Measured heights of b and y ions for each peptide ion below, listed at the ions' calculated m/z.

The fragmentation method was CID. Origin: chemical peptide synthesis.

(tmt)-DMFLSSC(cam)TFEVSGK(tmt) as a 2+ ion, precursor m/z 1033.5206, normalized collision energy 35
345.197	33	b1
376.276	23	y1
433.297	29	y2
476.238	41	b2
520.329	67	y3
578.797	1	y8^2+
619.398	58	y4
622.313	6	y9^2+
623.306	88	b3
722.371	2	y11^2+
736.390	74	b4
748.440	31	y5
795.905	7	y12^2+
823.422	44	b5
861.426	4	y13^2+
895.509	36	y6
910.454	21	b6
996.556	43	y7
1070.485	14	b7
1156.587	40	y8
1171.532	16	b8
1243.619	60	y9
1318.601	17	b9
1330.651	100	y10
1443.735	47	y11
1447.644	50	b10
1546.712	40	b11
1590.803	24	y12
1633.744	12	b12
1690.765	10	b13
1721.844	26	y13

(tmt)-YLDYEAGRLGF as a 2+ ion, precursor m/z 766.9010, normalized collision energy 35
393.234	12	b1
456.732	1	y8^2+
492.293	2	y4
506.318	9	b2
549.314	4	y5
570.788	1	y10^2+
599.309	21	b8^2+
620.352	31	y6
621.345	100	b3
655.851	4	b9^2+
684.361	12	b10^2+
749.394	9	y7
784.408	6	b4
912.457	90	y8
913.450	65	b5
984.488	6	b6
1027.484	12	y9
1041.509	4	b7
1140.568	14	y10

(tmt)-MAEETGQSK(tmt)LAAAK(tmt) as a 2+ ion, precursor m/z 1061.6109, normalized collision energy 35
361.211	34	b1
376.276	83	y1
432.248	28	b2
447.313	68	y2
518.350	72	y3
561.290	78	b3
573.884	7	y7^2+
589.387	78	y4
637.913	16	y8^2+
666.424	25	y9^2+
690.333	78	b4
702.471	79	y5
710.879	29	b9^2+
716.948	84	y10^2+
767.421	54	b10^2+
781.469	73	y11^2+
791.381	52	b5
802.940	61	b11^2+
838.458	96	b12^2+
845.991	24	y12^2+
848.402	39	b6
873.977	93	b13^2+
881.509	87	y13^2+
976.461	97	b7
1063.493	3	b8
1146.761	83	y7
1274.820	27	y8
1331.841	86	y9
1420.751	63	b9
1432.889	96	y10
1533.835	83	b10
1561.931	62	y11
1604.872	100	b11
1675.909	86	b12
1690.974	27	y12
1746.946	89	b13
1762.011	41	y13

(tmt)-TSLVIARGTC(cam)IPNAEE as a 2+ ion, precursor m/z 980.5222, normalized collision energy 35
331.218	3	b1
348.140	1	y3
418.250	8	b2
514.327	2	b8^2+
531.334	16	b3
559.236	34	y5
564.851	2	b9^2+
630.402	27	b4
644.866	26	b10^2+
665.825	1	y12^2+
672.320	5	y6
701.408	25	b11^2+
715.359	1	y13^2+
743.486	15	b5
749.934	5	b12^2+
771.901	1	y14^2+
806.956	24	b13^2+
814.524	9	b6
815.417	5	y15^2+
832.351	1	y7
842.474	47	b14^2+
906.996	100	b15^2+
933.398	4	y8
970.625	5	b7
1027.646	2	b8
1128.694	7	b9
1146.521	7	y10
1217.558	14	y11
1288.724	8	b10
1330.642	17	y12
1401.809	57	b11
1429.710	9	y13
1542.794	3	y14
1612.904	1	b13
1629.827	6	y15

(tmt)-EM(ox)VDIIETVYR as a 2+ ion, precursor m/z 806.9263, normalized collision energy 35
338.182	4	y2
359.213	23	b1
437.251	4	y3
447.258	2	y7^2+
504.772	2	y8^2+
506.248	7	b2
538.298	52	y4
605.317	9	b3
627.824	3	y10^2+
667.341	9	y5
720.344	53	b4
780.425	12	y6
833.428	17	b5
893.509	100	y7
946.512	13	b6
1008.536	17	y8
1075.554	37	b7
1107.604	9	y9
1176.602	4	b8
1254.640	13	y10
1275.670	6	b9
1438.734	12	b10

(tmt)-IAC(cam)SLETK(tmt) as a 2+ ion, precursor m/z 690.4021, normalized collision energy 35
343.254	50	b1
360.229	1	y4^2+
376.276	34	y1
414.291	28	b2
477.323	66	y2
483.760	6	y6^2+
519.279	1	y7^2+
574.322	26	b3
606.366	31	y3
661.354	31	b4
719.450	21	y4
774.438	24	b5
806.482	37	y5
903.481	64	b6
966.513	43	y6
1004.528	20	b7
1037.550	100	y7

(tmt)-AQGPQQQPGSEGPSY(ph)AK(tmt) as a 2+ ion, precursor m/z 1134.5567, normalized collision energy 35
376.276	7	y1
429.266	11	b2
447.313	6	y2
486.287	7	b3
690.343	4	y3
711.399	11	b5
777.375	3	y4
839.457	27	b6
874.427	11	y5
891.917	1	y14^2+
920.427	1	y15^2+
931.449	42	y6
967.516	100	b7
984.457	1	y16^2+
1060.491	1	y7
1064.569	3	b8
1121.590	2	b9
1147.523	7	y8
1204.545	17	y9
1208.622	8	b10
1301.598	71	y10
1337.665	35	b11
1394.686	11	b12
1578.771	1	b14
1685.773	1	y13
1782.826	4	y14
1821.801	4	b15
1839.848	6	y15
1892.838	4	b16

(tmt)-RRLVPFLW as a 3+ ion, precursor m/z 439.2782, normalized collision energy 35
205.097	19	y1
318.181	4	y2
377.766	17	b4^2+
426.292	1	b5^2+
499.827	35	b6^2+
542.372	30	b2
556.369	100	b7^2+
562.302	1	y4

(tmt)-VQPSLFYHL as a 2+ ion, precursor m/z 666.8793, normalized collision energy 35
269.161	16	y2
329.239	4	b1
432.224	7	y3
457.297	9	b2
579.293	7	y4
601.332	100	b8^2+
641.382	3	b4
692.377	1	y5
754.466	20	b5
876.461	5	y7
901.534	42	b6
1064.598	84	b7

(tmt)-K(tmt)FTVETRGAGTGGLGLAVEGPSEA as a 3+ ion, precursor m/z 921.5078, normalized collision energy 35
403.182	4	y4
460.204	9	y5
532.331	3	b5^2+
587.428	2	b1
589.246	7	y6
660.906	2	b7^2+
688.315	5	y7
689.416	3	b8^2+
724.935	5	b9^2+
734.497	2	b2
753.446	3	b10^2+
759.352	5	y8
799.910	1	y18^2+
803.969	5	b11^2+
832.480	8	b12^2+
850.434	3	y19^2+
860.991	9	b13^2+
872.436	3	y9
929.457	1	y10
946.044	8	b15^2+
1002.586	40	b16^2+
1038.104	58	b17^2+
1042.542	1	y11
1063.655	3	b5
1087.639	89	b18^2+
1088.548	16	y23^2+
1099.563	2	y12
1152.160	100	b19^2+
1156.584	1	y13
1180.671	44	b20^2+
1272.713	2	b22^2+
1314.654	1	y15

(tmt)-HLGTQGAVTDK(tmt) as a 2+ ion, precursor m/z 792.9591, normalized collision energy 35
367.229	49	b1
376.276	100	y1
412.235	17	b6^2+
447.753	2	b7^2+
474.272	8	y7^2+
480.313	38	b2
491.303	15	y2
537.335	13	b3
547.811	7	b9^2+
592.350	33	y3
605.325	3	b10^2+
638.382	15	b4
691.419	27	y4
762.456	47	y5
766.441	57	b5
819.477	40	y6
823.462	13	b6
894.500	16	b7
947.536	9	y7
993.568	25	b8
1048.584	10	y8
1094.616	4	b9
1105.605	73	y9
1209.642	100	b10
1218.689	51	y10

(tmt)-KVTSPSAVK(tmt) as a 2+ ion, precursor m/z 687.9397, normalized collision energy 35
317.210	1	y4^2+
358.265	4	b1
376.276	100	y1
415.253	1	b6^2+
457.334	42	b2
459.777	4	y7^2+
475.344	30	y2
500.305	7	b8^2+
509.311	4	y8^2+
546.381	13	y3
558.381	18	b3
633.413	13	y4
645.413	61	b4
730.466	67	y5
817.498	34	y6
829.498	9	b6
900.535	27	b7
918.546	54	y7
999.604	58	b8
1017.614	13	y8